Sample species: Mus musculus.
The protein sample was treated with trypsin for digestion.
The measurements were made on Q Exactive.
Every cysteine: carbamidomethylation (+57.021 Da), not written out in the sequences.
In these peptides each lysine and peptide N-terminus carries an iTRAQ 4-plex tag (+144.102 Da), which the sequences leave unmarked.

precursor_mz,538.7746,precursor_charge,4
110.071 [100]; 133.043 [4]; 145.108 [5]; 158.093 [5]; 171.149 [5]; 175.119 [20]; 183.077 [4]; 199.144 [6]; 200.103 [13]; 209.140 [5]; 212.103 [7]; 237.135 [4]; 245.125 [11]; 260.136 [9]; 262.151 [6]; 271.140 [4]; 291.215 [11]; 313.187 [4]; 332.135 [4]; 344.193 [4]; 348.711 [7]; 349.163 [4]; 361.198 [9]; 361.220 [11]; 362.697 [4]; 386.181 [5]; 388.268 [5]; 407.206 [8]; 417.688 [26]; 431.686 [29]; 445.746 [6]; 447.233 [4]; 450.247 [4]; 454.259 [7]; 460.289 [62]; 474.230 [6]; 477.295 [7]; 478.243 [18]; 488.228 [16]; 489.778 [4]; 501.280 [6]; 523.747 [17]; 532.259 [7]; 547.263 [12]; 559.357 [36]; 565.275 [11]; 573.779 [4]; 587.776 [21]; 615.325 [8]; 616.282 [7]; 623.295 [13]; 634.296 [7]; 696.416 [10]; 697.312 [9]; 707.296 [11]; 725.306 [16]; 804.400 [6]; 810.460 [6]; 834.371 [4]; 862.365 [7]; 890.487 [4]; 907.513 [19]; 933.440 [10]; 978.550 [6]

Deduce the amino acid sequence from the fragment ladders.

Taking the precursor at m/z 538.7746 with its charge of 4+, we get a neutral mass of 2151.069 Da.

y ladder, starting at 19.018 for water plus a proton, read from the C-terminus:
y1 175.119: +156.101 = R
y2 262.151: +87.032 = S
y3 361.220: +99.069 = V
y4 460.289: +99.069 = V
y5 559.357: +99.068 = V
y6 696.416: +137.059 = H
y7 810.460: +114.044 = N
y8 907.513: +97.053 = P
y9 978.550: +71.037 = A
Interval from the last y ion to the full peptide (MH+): 1173.53 = a gap that this step does not resolve

b series, read from the N-terminus, beginning at a proton (1.007):
b1 260.136: +259.129 = D with the terminal +144.10
b2 407.206: +147.070 = F
b3 478.243: +71.037 = A
b4 565.275: +87.032 = S
b5 725.306: +160.031 = C(+57.02)
b6 862.365: +137.059 = H

The complement of y 978.550 lies 312.17 from b 862.365: a gap that this step does not resolve

These singly charged ions give only part of the sequence: DFASCH(312.17 Da)APNHVVVSR.

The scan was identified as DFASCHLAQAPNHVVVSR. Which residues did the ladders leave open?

312.17: LAQ, 312.180 by calculation
The whole peptide comes to 2151.077 Da, against 2151.069 measured.

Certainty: 0.99
Peak labels: 110.07 [immonium H], 460.29 [y4], 559.36 [y5], 431.69 [b6(2+)], 587.78 [b9(2+)], 175.12 [y1], 907.51 [y8], 478.24 [b3], 523.75 [b8(2+)], 725.31 [b5], 488.23 [b7(2+)], 623.30 [b10(2+)], 200.10 [int AQ], 547.26 [b4-H2O], 361.22 [y3], 707.30 [b5-H2O], 565.28 [b4], 245.13 [y2-NH3], 696.42 [y6], 260.14 [b1], 697.31 [a5], 407.21 [b2], 454.26 [y8(2+)], 348.71 [y6(2+)], 212.10 [int PN], 862.37 [b6], 262.15 [y2], 978.55 [y9], 810.46 [y7], 199.14 [int VV], 445.75 [y8-NH3(2+)], 158.09 [y1-NH3], 171.15 [int VV-CO], 145.11 [tag ion], 209.14 [int HV-CO], 271.14 [int AQA], 890.49 [y8-NH3], 344.19 [y3-NH3], 133.04 [immonium C(cam)], 450.25 [a3], 237.14 [int HV], 489.78 [y9(2+)], 313.19 [int LAQ], 834.37 [a6], 349.16 [int PNH]